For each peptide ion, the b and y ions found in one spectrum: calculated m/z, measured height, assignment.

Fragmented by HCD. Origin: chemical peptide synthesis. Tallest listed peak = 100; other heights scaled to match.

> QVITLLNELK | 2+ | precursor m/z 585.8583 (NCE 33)
147.113	23	y1
228.134	62	b2
260.197	34	y2
341.218	12	b3
365.229	2	y6^2+
389.239	11	y3
415.753	3	y7^2+
442.266	8	b4
472.295	1	y8^2+
503.282	45	y4
555.350	4	b5
616.366	79	y5
729.451	51	y6
830.498	100	y7
943.582	87	y8
1042.651	5	y9

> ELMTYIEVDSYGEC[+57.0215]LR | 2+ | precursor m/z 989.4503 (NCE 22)
243.134	12	b2
374.174	9	b3
448.234	10	y3
634.298	32	y5
638.285	22	b5
751.370	24	b6
797.361	13	y6
802.867	10	y13^2+
880.412	25	b7
884.393	24	y7
979.480	12	b8
999.420	78	y8
1098.488	47	y9
1227.531	100	y10
1340.615	74	y11
1503.678	30	y12
1604.726	23	y13
1735.767	8	y14

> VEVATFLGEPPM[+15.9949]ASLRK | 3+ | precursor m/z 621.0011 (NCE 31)
147.113	3	y1
229.118	80	b2
303.214	1	y2
328.187	16	b3
399.224	4	b4
409.731	7	y7^2+
416.298	1	y3
458.258	100	y8^2+
500.271	2	b5
503.330	3	y4
522.779	2	y9^2+
551.290	16	y10^2+
574.367	4	y5
607.832	21	y11^2+
647.340	3	b6
681.366	13	y12^2+
721.403	1	y6
731.890	17	y13^2+
760.424	1	b7
767.408	20	y14^2+
816.943	22	y15^2+
817.445	16	b8
818.455	12	y7
881.464	4	y16^2+
915.508	64	y8
1044.551	4	y9
1101.572	26	y10
1214.656	8	y11
1361.725	2	y12

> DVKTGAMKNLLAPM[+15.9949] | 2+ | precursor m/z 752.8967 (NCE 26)
166.053	3	y1
263.106	100	y2
334.143	17	y3
343.198	2	b3
444.245	3	b4
572.304	2	b6
621.847	3	b12^2+
645.849	7	y12^2+
670.374	2	b13^2+
695.383	4	y13^2+
703.344	1	b7
802.449	1	y7
831.439	1	b8
933.490	1	y8
1058.566	2	b10
1061.548	3	y10
1162.596	3	y11
1171.650	8	b11
1242.688	30	b12

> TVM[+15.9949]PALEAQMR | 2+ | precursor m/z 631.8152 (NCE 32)
175.119	6	y1
201.123	24	b2
348.159	10	b3
434.218	1	y3
458.239	10	y8^2+
505.255	13	y4
531.757	14	y9^2+
634.298	14	y5
747.382	14	y6
818.419	9	y7
915.472	100	y8
1062.507	10	y9

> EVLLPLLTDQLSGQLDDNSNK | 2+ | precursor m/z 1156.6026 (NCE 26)
147.113	1	y1
229.118	15	b2
261.156	3	y2
342.202	65	b3
348.188	5	y3
455.286	24	b4
462.231	5	y4
552.339	6	b5
577.258	6	y5
665.423	12	b6
692.285	11	y6
778.507	12	b7
805.369	10	y7
824.395	2	y15^2+
879.555	5	b8
929.463	100	y17^2+
933.427	3	y8
986.005	29	y18^2+
990.449	17	y9
994.582	2	b9
1042.547	6	y19^2+
1077.481	24	y10
1122.641	4	b10
1190.565	9	y11
1235.725	6	b11
1318.623	6	y12
1322.757	3	b12
1433.650	8	y13
1507.837	2	b14
1534.698	13	y14
1647.782	4	y15
1857.919	13	y17

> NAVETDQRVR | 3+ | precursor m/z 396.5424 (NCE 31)
175.119	18	y1
186.087	12	b2
274.187	6	y2
279.677	100	y4^2+
285.156	5	b3
337.191	9	y5^2+
387.714	33	y6^2+
452.236	82	y7^2+
501.770	61	y8^2+
537.289	19	y9^2+
558.347	4	y4
673.374	1	y5
774.422	3	y6

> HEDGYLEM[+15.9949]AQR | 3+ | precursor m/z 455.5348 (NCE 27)
175.119	13	y1
261.129	5	y4^2+
267.109	12	b2
303.178	14	y2
325.650	3	y5^2+
358.156	4	b6^2+
374.215	40	y3
382.136	7	b3
382.192	4	y6^2+
439.157	24	b4
521.250	44	y4
602.221	100	b5
650.293	48	y5
715.305	41	b6
763.377	3	y6
844.347	9	b7